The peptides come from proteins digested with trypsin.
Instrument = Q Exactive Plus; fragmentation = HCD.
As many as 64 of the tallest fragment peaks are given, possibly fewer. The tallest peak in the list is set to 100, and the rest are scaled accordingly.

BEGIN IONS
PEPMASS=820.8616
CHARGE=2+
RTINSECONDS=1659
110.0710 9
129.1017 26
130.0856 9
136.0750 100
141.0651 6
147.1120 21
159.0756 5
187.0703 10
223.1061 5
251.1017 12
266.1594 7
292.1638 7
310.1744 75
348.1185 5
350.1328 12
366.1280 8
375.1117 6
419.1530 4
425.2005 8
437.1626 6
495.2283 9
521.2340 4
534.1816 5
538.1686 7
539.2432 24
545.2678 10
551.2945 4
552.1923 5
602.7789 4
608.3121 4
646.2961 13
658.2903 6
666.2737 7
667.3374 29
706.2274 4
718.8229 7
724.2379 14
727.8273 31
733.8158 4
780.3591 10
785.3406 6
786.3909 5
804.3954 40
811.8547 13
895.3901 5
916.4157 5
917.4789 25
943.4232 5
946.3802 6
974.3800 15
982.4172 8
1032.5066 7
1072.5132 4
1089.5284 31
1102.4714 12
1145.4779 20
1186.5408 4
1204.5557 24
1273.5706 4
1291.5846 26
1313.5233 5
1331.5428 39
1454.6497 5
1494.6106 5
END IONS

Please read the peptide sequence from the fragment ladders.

Precursor m/z = 820.8616, charge = 2+, neutral mass = 1639.709 Da.

y ladder (C-terminus first), start = water + proton (19.018):
y1 147.1120: +128.0942 = K
y2 310.1744: +163.0624 = Y
y3 425.2005: +115.0261 = D
y4 539.2432: +114.0427 = N
y5 667.3374: +128.0942 = K
y6 804.3954: +137.0580 = H
y7 917.4789: +113.0835 = L/I
y8 1032.5066: +115.0277 = D
y9 1089.5284: +57.0218 = G
y10 1204.5557: +115.0273 = D
y11 1291.5846: +87.0289 = S
y12 1454.6497: +163.0651 = Y
End of the y ladder to MH+: 186.07 = a gap, perhaps W, or A + D, or E + G

b fragments, read from the N-terminus, starting with one proton (1.007):
b? 187.0703: +186.0630 = a gap, perhaps W, or A + D, or E + G
b? 350.1328: +163.0625 = Y
b? 437.1626: +87.0298 = S
b? 552.1923: +115.0297 = D
b? 724.2379: +172.0456 = a gap, perhaps D + G
b? 974.3800: +250.1421 = a gap, perhaps H + L/I
b? 1102.4714: +128.0914 = K
b? 1331.5428: +229.0714 = a gap, perhaps D + N
b? 1494.6106: +163.0678 = Y
Beyond the last b ion, up to the whole peptide (MH+, less water): 128.09 = K

Together the steps give <186.0630>YSDGDLHKNDYK, with each open stretch written as its mass. L = Leu or Ile.

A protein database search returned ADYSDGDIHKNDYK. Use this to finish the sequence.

AD accounts for the 186.0630 gap (calc. 186.064).
The peptide's calculated mass is 1639.711 Da.

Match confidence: very high, 99%
Identified fragments: 110.0710 -> immonium H; 129.1017 -> y1-H2O; 130.0856 -> y1-NH3; 136.0750 -> immonium Y; 147.1120 -> y1; 159.0756 -> a2; 187.0703 -> b2; 223.1061 -> int(YS-CO); 251.1017 -> int(YS); 266.1594 -> int(HK); 292.1638 -> y2-H2O; 310.1744 -> y2; 348.1185 -> int(DYS-H2O); 350.1328 -> b3; 366.1280 -> int(DYS); 375.1117 -> int(SDGD); 419.1530 -> b4-H2O; 425.2005 -> y3; 437.1626 -> b4; 495.2283 -> int(HKND); 521.2340 -> y4-H2O; 534.1816 -> b5-H2O; 539.2432 -> y4; 545.2678 -> y9++; 552.1923 -> b5; 602.7789 -> y10++; 646.2961 -> y11++; 666.2737 -> b12++; 667.3374 -> y5; 706.2274 -> b7-H2O; 718.8229 -> y12-H2O++; 724.2379 -> b7; 727.8273 -> y12++; 785.3406 -> y13++; 786.3909 -> y6-H2O; 804.3954 -> y6; 811.8547 -> prec-H2O++; 917.4789 -> y7; 946.3802 -> a9; 974.3800 -> b9; 1032.5066 -> y8; 1089.5284 -> y9; 1102.4714 -> b10; 1186.5408 -> y10-H2O; 1204.5557 -> y10; 1273.5706 -> y11-H2O; 1291.5846 -> y11; 1313.5233 -> b12-H2O; 1331.5428 -> b12; 1454.6497 -> y12; 1494.6106 -> b13